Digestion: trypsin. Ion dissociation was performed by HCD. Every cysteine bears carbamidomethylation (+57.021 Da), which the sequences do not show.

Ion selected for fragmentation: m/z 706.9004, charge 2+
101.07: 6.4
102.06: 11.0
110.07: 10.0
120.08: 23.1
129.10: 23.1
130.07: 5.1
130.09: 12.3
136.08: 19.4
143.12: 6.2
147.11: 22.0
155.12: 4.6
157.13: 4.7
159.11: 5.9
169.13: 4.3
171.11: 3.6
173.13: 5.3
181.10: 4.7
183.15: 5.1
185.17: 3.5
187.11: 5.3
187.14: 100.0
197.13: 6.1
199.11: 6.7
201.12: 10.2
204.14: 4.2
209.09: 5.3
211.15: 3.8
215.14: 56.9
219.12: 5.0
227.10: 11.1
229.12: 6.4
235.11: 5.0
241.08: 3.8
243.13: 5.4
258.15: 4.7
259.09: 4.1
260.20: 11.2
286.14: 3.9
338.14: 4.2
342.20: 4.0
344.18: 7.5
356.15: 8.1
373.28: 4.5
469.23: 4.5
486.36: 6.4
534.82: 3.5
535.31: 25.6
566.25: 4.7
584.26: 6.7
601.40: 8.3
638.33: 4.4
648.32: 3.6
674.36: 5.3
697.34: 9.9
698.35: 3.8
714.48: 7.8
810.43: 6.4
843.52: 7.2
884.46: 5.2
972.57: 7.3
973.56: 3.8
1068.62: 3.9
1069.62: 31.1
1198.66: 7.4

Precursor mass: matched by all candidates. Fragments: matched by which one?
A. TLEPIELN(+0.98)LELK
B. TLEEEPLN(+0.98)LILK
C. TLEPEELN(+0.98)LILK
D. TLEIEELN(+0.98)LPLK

Selected: C, TLEPEELN(+0.98)LILK.

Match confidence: 99%
Fragment matches:
| m/z | ion |
|---|---|
| 187.14 | a2 |
| 215.14 | b2 |
| 1069.62 | y9 |
| 535.31 | y9++ |
| 129.10 | y1-H2O |
| 147.11 | y1 |
| 130.09 | y1-NH3 |
| 260.20 | y2 |
| 227.10 | internal EP |
| 102.06 | imm E |
| 201.12 | internal LN(+0.98)-CO |
| 601.40 | y5 |
| 356.15 | internal EPE |
| 714.48 | y6 |
| 344.18 | b3 |
| 1198.66 | y10 |
| 972.57 | y8 |
| 843.52 | y7 |
| 199.11 | internal EP-CO |
| 584.26 | internal PEELN(+0.98) |
| 486.36 | y4 |
| 229.12 | internal LN(+0.98) |
| 197.13 | b2-H2O |
| 243.13 | internal LE |
| 209.09 | internal EP-H2O |
| 469.23 | internal LEPE |
| 373.28 | y3 |
| 338.14 | internal EPE-H2O |
| 259.09 | internal EE |
| 342.20 | internal LN(+0.98)L |
| 241.08 | internal EE-H2O |